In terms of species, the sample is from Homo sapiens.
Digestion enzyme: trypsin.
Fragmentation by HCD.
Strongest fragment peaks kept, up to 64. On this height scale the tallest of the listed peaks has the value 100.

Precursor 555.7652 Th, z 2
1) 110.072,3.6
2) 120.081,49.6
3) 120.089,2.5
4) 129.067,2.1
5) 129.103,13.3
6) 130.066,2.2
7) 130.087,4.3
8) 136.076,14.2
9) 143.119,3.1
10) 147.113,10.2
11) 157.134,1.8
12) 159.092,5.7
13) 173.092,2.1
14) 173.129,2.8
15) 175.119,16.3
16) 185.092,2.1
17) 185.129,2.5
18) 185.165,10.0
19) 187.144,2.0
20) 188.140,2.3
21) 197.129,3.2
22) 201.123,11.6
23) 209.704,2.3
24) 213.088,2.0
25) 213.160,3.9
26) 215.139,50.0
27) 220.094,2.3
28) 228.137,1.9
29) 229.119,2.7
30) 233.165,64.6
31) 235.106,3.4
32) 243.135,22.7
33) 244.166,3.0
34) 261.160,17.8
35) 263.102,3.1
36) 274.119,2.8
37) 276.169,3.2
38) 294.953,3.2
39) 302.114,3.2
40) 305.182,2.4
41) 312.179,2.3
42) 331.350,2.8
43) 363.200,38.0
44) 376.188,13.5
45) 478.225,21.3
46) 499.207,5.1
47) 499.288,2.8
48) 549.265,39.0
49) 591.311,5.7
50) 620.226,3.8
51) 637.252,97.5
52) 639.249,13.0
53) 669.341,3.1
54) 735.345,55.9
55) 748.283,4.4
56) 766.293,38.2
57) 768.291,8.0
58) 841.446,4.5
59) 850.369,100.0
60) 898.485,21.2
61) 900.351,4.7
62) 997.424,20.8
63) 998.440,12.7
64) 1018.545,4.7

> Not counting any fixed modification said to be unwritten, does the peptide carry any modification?
Yes, it bears deamidation on N6.

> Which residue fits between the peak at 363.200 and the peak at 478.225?
Delta = 115.025; match: asparagine (N) with deamidation (residue mass 115.027).

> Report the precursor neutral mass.
By the relation M = (m/z − 1.00728) × 2, M is 1109.516 Da.

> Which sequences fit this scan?
* LFDWAN(+0.98)TSR (prob. 0.99)

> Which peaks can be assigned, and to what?
850.369 is y7 | 233.165 is a2 | 735.345 is y6 | 120.081 is immonium F | 549.265 is y5 | 363.200 is y3 | 478.225 is y4 | 261.160 is b2 | 175.119 is y1 | 376.188 is b3 | 159.092 is immonium W | 235.106 is FD-CO internal | 302.114 is DW internal | 263.102 is FD internal | 274.119 is DW-CO internal

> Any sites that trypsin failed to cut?
None.